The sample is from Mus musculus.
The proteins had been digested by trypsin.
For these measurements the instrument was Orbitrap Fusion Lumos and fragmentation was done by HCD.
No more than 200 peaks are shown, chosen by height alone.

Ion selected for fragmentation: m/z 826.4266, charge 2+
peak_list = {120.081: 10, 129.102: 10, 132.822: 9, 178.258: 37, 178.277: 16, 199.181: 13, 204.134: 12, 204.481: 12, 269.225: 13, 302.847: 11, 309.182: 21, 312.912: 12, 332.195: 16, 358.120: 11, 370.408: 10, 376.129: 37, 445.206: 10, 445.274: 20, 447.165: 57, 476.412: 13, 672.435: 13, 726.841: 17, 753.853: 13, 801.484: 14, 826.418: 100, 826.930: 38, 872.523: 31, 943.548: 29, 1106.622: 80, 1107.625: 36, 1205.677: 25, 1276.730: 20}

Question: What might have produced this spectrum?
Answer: C(cam)SQAVYAAEKVIGAGK
Chance of being right: 99%
Other candidates: nothing close

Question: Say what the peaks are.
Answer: 129.102 y1-H2O; 204.134 y2; 332.195 y4; 358.120 b3-H2O; 376.129 b3; 445.274 y5; 447.165 b4; 672.435 y7; 801.484 y8; 872.523 y9; 943.548 y10; 1106.622 y11; 1107.625 y11 M+1; 1205.677 y12; 1276.730 y13

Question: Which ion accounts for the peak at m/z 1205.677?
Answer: m/z 1205.677, ion y12, the last 12 residues (VYAAEKVIGAGK), charge 1+.

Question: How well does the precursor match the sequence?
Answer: We calculate m/z 826.4272, so the error is -0.8 ppm.

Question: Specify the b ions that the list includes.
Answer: b3 and b4.